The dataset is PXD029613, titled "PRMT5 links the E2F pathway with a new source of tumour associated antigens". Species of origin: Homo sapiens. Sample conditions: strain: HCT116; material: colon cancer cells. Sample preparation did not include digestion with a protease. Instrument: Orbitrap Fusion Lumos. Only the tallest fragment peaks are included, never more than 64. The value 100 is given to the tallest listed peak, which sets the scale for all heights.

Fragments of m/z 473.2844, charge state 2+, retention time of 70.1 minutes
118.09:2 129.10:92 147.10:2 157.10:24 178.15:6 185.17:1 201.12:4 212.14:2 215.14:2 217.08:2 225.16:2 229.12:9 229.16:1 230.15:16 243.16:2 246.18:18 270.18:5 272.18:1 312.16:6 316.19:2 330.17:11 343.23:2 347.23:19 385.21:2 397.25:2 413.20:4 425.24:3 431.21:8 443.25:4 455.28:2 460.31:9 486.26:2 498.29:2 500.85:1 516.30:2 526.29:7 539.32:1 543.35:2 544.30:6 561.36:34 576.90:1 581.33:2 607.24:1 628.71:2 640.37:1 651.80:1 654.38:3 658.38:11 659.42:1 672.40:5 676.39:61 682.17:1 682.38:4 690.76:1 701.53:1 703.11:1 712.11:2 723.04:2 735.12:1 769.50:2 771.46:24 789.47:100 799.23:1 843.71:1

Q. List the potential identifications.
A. GVLDTLTKV, 0.99

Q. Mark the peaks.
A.
m/z 118.09: y1
m/z 246.18: y2
m/z 347.23: y3
m/z 460.31: y4
m/z 561.36: y5
m/z 676.39: y6
m/z 789.47: y7
m/z 157.10: b2
m/z 270.18: b3
m/z 385.21: b4
m/z 486.26: b5
m/z 229.16: y2-NH3
m/z 543.35: y5-H2O
m/z 272.18: y5-H2O²⁺
m/z 658.38: y6-H2O
m/z 771.46: y7-H2O
m/z 581.33: b6-H2O
m/z 682.38: b7-H2O
m/z 129.10: a2
m/z 201.12: internal-LD-CO
m/z 212.14: internal-TK-H2O
m/z 215.14: internal-TL
m/z 217.08: internal-DT
m/z 229.12: internal-LD
m/z 230.15: internal-TK
m/z 312.16: internal-LDT-H2O
m/z 316.19: internal-TLT
m/z 330.17: internal-LDT
m/z 343.23: internal-LTK
m/z 431.21: internal-DTLT
m/z 443.25: internal-LDTL